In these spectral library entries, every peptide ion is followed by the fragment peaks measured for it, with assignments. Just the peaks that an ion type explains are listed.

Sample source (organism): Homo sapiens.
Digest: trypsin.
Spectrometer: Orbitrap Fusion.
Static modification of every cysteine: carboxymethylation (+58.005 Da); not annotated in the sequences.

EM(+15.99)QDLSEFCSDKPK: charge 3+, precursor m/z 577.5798
120.081 100 imm F
129.102 92 y1-H2O
130.086 23 y1-NH3
147.114 25 y1
213.088 48 b2-CH4SO
244.166 56 y2
259.076 41 b2-H2O
372.262 26 y3
487.282 14 y4
497.223 22 y8-H2O²⁺
502.163 54 b4-H2O
574.324 46 y5
606.286 27 y10²⁺
718.832 19 y12-H2O²⁺
719.324 37 y12-NH3²⁺
735.342 71 y6
882.417 61 y7
1098.481 27 y9
Assignment confidence: confident

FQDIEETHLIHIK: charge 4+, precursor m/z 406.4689
110.071 26 imm H
120.081 100 imm F
129.102 17 y1-H2O
130.086 15 y1-NH3
147.113 24 y1
223.156 9 HL-CO internal
239.115 3 TH internal
244.094 5 QD internal
251.151 12 HL internal
259.109 6 b2-NH3
260.198 12 y2
276.135 16 b2
352.198 5 THL internal
364.236 15 HLI internal
374.138 5 b3-NH3
380.746 7 y6²⁺
391.164 22 b3
397.258 12 y3
431.270 6 y7²⁺
486.788 4 y8-H2O²⁺
510.342 10 y4
551.310 9 y9-H2O²⁺
623.428 13 y5
760.493 4 y6
Assignment confidence: confident